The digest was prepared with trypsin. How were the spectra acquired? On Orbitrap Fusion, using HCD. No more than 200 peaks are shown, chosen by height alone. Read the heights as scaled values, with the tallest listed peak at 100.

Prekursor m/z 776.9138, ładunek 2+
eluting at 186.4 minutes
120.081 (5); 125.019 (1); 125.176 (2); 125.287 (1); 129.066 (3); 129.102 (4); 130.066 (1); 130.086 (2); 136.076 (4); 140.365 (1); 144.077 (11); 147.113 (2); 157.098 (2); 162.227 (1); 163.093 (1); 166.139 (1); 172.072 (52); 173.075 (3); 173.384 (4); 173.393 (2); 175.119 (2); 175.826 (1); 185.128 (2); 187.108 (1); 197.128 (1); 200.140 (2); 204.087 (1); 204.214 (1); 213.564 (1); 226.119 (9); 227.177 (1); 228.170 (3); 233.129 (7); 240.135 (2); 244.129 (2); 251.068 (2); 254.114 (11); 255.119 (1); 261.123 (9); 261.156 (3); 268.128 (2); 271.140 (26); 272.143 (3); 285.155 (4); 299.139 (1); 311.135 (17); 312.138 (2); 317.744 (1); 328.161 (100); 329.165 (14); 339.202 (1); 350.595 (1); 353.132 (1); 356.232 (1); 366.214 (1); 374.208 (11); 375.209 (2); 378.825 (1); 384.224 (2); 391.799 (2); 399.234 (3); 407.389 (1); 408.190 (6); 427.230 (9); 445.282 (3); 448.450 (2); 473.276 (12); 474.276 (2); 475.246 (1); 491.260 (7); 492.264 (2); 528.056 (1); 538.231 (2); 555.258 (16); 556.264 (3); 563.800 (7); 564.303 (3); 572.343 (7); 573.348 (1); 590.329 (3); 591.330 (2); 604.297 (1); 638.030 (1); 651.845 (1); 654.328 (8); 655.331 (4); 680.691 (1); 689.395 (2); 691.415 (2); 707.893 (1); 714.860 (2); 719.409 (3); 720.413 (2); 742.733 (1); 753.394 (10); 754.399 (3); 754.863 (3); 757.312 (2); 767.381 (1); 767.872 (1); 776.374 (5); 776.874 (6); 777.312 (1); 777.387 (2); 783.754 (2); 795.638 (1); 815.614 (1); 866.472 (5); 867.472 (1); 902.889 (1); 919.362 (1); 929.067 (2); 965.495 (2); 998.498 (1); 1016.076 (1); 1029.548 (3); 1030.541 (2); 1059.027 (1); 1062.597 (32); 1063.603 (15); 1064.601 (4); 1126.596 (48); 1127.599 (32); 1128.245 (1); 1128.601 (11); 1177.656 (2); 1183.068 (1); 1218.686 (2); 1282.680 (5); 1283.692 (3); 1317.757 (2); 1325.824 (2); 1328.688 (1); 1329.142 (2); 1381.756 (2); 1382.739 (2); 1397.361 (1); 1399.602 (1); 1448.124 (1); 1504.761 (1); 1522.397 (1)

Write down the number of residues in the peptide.
13 residues long.

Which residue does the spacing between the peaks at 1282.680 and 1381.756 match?
Gap 99.076: valine (V), residue mass 99.068.

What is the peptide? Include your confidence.
[Carbamyl]-QVGVPYIVVFM[Oxidation]NK - probable

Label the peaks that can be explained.
120.08,Imm-F
129.10,y1-H2O
130.09,y1-NH3
136.08,Imm-Y
144.08,a1
147.11,y1
157.10,internal-VG
172.07,b1
173.08,b1 M+1
197.13,internal-VP
233.13,internal-PY-CO
244.13,y2-NH3
254.11,b2-NH3
255.12,b2-NH3 M+1
261.12,internal-PY
261.16,y2
271.14,b2
272.14,b2 M+1
311.14,b3-NH3
312.14,b3-NH3 M+1
328.16,b3
329.17,b3 M+1
374.21,internal-PYI
375.21,internal-PYI M+1
399.23,a4
408.19,y3
427.23,b4
473.28,internal-VPYI
474.28,internal-VPYI M+1
491.26,y4-CH4SO
492.26,y4-CH4SO M+1
538.23,y4-NH3
555.26,y4
556.26,y4 M+1
563.80,y9++
564.30,y9++ M+1
572.34,internal-PYIVV
573.35,internal-PYIVV M+1
590.33,y5-CH4SO
591.33,y5-CH4SO M+1
654.33,y5
655.33,y5 M+1
689.40,y6-CH4SO
719.41,internal-PYIVVF
720.41,internal-PYIVVF M+1
753.39,y6
754.40,y6 M+1
1029.55,y8
1062.60,y9-CH4SO
1063.60,y9-CH4SO M+1
1064.60,y9-CH4SO M+2
1126.60,y9
1127.60,y9 M+1
1128.60,y9 M+2
1218.69,y11-CH4SO
1282.68,y11
1283.69,y11 M+1
1317.76,y12-CH4SO
1381.76,y12

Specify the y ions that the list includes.
y1, y2, y3, y4, y5, y6, y8, y9, y11 and y12.

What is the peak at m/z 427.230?
Ion b4 is the peak at m/z 427.230: the first 4 residues (QVGV), charge 1+.